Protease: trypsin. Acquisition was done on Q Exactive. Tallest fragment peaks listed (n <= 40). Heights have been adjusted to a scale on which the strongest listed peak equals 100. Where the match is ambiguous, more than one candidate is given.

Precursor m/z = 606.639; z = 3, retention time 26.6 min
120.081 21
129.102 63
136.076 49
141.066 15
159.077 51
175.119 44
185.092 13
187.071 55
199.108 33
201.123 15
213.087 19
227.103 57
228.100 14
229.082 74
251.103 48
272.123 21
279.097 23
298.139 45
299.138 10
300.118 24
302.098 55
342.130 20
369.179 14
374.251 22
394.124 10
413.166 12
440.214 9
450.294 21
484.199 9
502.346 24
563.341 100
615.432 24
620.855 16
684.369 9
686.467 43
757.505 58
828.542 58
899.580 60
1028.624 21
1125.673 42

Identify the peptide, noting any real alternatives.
{"(ac)-ADADYDPEAAAALKAKR": "99%"}

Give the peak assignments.
175.119 y1 | 374.251 y3 | 502.346 y4 | 615.432 y5 | 686.467 y6 | 757.505 y7 | 828.542 y8 | 899.580 y9 | 450.294 y9^2 | 1028.624 y10 | 1125.673 y11 | 563.341 y11^2 | 620.855 y12^2 | 229.082 b2 | 300.118 b3 | 272.123 a3 | 159.077 internal DA-CO | 185.092 internal DP-CO | 187.071 internal DA | 199.108 internal PE-CO | 213.087 internal DP | 227.103 internal PE | 251.103 internal DY-CO | 279.097 internal DY | 298.139 internal PEA | 302.098 internal DAD | 342.130 internal DPE | 369.179 internal PEAA | 394.124 internal DYD | 413.166 internal DPEA | 440.214 internal PEAAA | 136.076 imm Y

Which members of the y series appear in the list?
y1, y3, y4, y5, y6, y7, y8, y9, y10, y11 and y12.

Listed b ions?
b2 and b3.

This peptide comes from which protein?
Ribosomal protein S19 (AA0117_g3231, A0A177DAB4, Alternaria alternata), residues 2 to 18.

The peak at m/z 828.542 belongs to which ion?
Assignment for m/z 828.542: y8, i.e. the last 8 residues (AAALKAKR), charge 1+.